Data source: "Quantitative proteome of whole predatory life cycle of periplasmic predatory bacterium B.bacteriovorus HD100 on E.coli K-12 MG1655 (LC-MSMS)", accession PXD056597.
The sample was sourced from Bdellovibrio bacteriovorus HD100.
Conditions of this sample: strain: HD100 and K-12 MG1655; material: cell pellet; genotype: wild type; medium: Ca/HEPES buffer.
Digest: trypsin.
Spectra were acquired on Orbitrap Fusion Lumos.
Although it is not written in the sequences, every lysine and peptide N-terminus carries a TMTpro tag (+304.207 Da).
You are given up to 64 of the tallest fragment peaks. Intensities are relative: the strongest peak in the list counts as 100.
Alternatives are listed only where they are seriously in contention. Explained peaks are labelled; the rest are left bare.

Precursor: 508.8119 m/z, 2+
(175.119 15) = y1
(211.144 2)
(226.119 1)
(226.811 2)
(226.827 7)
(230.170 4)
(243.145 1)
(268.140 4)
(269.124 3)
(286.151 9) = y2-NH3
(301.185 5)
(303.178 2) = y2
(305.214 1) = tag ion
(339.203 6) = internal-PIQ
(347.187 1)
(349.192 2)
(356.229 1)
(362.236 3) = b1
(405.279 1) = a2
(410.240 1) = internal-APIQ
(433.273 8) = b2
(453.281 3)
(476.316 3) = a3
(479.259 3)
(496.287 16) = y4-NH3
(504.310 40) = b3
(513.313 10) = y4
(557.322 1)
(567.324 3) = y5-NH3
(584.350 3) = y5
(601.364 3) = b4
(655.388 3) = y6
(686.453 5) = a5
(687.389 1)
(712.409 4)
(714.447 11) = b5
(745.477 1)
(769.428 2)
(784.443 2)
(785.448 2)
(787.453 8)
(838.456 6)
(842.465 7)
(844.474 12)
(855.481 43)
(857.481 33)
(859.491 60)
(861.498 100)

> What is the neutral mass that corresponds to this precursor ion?
It is 1015.609 Da, since (m/z − 1.00728) × 2 gives that value.

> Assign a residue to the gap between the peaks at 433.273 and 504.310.
The match is alanine (A): gap 71.037, residue mass 71.037.

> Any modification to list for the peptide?
Nope.

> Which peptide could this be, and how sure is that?
  GAAPIQR, probability 0.99

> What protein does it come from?
Methionyl-tRNA formyltransferase (fmt, Q6MJL7), residues 121 to 127.

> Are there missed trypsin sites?
Count: 0.

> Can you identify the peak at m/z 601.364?
It is b4 at m/z 601.364: the first 4 residues (GAAP), charge 1+.